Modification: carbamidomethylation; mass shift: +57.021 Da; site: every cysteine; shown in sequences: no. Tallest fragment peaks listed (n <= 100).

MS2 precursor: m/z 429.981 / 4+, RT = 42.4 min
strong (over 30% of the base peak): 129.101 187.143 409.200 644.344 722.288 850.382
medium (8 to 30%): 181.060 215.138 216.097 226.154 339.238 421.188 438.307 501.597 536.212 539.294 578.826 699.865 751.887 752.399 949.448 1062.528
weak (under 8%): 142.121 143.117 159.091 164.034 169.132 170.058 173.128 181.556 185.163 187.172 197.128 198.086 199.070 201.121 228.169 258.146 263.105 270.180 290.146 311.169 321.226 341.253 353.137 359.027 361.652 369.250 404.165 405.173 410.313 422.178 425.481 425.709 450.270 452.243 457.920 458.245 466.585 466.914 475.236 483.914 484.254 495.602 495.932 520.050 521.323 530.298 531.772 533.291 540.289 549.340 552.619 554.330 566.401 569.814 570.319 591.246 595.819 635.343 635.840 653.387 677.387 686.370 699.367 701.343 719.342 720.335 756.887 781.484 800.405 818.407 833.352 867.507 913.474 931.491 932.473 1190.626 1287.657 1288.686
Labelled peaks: immonium W (159.091); internal LS-CO (173.128); a2 (187.143); b2-H2O (197.128); internal SQ-H2O (198.086); internal LS (201.121); b2 (215.138); internal SQ (216.097); internal PK (226.154); internal VK (228.169); internal PKI (339.238); internal KIV (341.253); y5-NH3^2 (353.137); y5^2 (361.652); y3-NH3 (404.165); y3 (421.188); prec-H2O^4 (425.481); internal PKIV (438.307); y7^2 (475.236); y12^3 (501.597); y8^2 (531.772); y4 (536.212); y13^3 (539.294); internal PKIVK (566.401); y9^2 (595.819); y10-H2O^2 (635.343); y10-NH3^2 (635.840); y10^2 (644.344); y11-H2O^2 (699.367); y11-NH3^2 (699.865); y5 (722.288); y12^2 (751.887); y6-NH3 (833.352); y6 (850.382); y7 (949.448); y8 (1062.528); y9 (1190.626)
Sequence: TLSQPKIVKWDRDM
Assignment confidence: confident, 99%
Mods: none
Calculated monoisotopic mass: 1715.9029 Da
Share of listed intensity explained: 62%
Backbone bonds with an ion: 10 of 13
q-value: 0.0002
Protein match: Beta-2-microglobulin (B2M, P61769)
Protein positions: 106-119
Organism: Homo sapiens
Measured neutral mass: 1715.895 Da

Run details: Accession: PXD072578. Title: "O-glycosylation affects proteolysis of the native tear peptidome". The sample material stems from Homo sapiens. Conditions of this sample: material: tear fluid; extract: endogenous peptides (10 kDa filtrate). Measurement was carried out with no protease digestion. The mass spectrometer used was Orbitrap Eclipse, with HCD as the fragmentation method.